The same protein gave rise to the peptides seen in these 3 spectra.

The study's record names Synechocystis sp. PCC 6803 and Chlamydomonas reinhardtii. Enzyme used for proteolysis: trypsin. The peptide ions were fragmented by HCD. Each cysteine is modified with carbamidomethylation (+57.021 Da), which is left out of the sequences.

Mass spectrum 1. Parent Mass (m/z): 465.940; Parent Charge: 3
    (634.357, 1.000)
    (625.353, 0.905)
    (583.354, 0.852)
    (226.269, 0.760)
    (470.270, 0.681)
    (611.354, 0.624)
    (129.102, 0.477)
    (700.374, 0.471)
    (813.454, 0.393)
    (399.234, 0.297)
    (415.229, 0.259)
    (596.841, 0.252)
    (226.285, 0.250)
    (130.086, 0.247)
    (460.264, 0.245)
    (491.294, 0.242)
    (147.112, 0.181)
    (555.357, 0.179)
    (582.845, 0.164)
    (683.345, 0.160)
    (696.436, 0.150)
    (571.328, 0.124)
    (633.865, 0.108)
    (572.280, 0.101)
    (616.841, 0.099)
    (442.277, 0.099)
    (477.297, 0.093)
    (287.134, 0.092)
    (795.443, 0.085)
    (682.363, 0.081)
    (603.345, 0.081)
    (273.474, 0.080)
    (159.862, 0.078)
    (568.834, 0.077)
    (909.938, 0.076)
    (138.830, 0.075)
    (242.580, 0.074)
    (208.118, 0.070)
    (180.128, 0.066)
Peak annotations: 147.11 y1; 415.23 y5; 208.12 y5^2; 571.33 y6; 700.37 y7; 813.45 y8; 399.23 b3; 470.27 b4; 583.35 b5; 696.44 b6; 491.29 b8^2; 596.84 b11^2; 625.35 b12^2; 129.10 y1-H2O; 130.09 y1-NH3; 682.36 y7-H2O; 683.35 y7-NH3; 795.44 y8-H2O; 611.35 y12-H2O^2; 616.84 b12-NH3^2; 442.28 a4; 555.36 a5; 460.26 parent-NH3^3
Ranked matches:
#1 RLEALLERPGGGK, 99%

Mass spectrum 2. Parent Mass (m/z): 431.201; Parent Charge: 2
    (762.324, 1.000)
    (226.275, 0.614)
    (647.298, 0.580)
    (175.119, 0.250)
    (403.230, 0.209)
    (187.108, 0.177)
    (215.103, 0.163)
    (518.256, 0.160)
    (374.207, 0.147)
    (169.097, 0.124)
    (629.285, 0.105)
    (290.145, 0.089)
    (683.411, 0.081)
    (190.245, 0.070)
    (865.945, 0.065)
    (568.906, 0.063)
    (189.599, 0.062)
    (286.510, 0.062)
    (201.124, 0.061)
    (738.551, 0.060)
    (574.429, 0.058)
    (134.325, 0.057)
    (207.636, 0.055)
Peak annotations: 175.12 y1; 290.15 y2; 403.23 y3; 518.26 y4; 647.30 y5; 762.32 y6; 215.10 b2; 629.29 y5-H2O; 187.11 a2
Ranked matches:
#1 VDEDLDR, 99%

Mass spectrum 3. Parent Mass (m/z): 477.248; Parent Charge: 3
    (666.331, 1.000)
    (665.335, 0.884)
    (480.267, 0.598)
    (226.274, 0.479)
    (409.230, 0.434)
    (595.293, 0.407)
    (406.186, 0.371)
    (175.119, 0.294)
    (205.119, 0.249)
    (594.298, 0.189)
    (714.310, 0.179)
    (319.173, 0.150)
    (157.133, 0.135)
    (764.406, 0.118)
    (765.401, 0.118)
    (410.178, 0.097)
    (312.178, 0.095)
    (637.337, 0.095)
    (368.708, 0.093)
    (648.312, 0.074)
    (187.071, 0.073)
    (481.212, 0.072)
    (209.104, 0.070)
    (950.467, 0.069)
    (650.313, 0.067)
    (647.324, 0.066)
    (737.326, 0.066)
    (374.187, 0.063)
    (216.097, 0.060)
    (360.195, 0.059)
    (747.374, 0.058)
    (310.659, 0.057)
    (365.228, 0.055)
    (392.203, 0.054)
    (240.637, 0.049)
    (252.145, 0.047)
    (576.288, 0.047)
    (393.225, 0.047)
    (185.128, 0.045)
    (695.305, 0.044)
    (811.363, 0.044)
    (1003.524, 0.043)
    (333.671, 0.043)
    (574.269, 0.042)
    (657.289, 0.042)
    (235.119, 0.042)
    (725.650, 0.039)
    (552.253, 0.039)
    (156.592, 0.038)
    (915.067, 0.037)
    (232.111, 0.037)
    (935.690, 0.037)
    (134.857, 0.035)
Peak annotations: 175.12 y1; 312.18 y2; 156.59 y2^2; 409.23 y3; 205.12 y3^2; 480.27 y4; 240.64 y4^2; 595.29 y5; 666.33 y6; 333.67 y6^2; 765.40 y7; 185.13 b2; 393.23 b4; 594.30 b6; 665.34 b7; 764.41 b8; 950.47 b10; 392.20 y3-NH3; 576.29 b6-H2O; 647.32 b7-H2O; 648.31 b7-NH3; 747.37 b8-NH3; 157.13 a2; 365.23 a4; 637.34 a7; 187.07 int. AD; 209.10 int. AH; 235.12 int. PH; 410.18 int. AHSN
Ranked matches:
#1 ALAHSNAVADAPHR, 99%

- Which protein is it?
  Signal recognition particle subunit SRP72 (CHLRE_03g182500v5, A8JH66, Chlamydomonas reinhardtii).

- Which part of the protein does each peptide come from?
  ALAHSNAVADAPHR (270-283), RLEALLERPGGGK (300-312), VDEDLDR (712-718).

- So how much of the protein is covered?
  The covered part amounts to 34 of 746 residues (5%).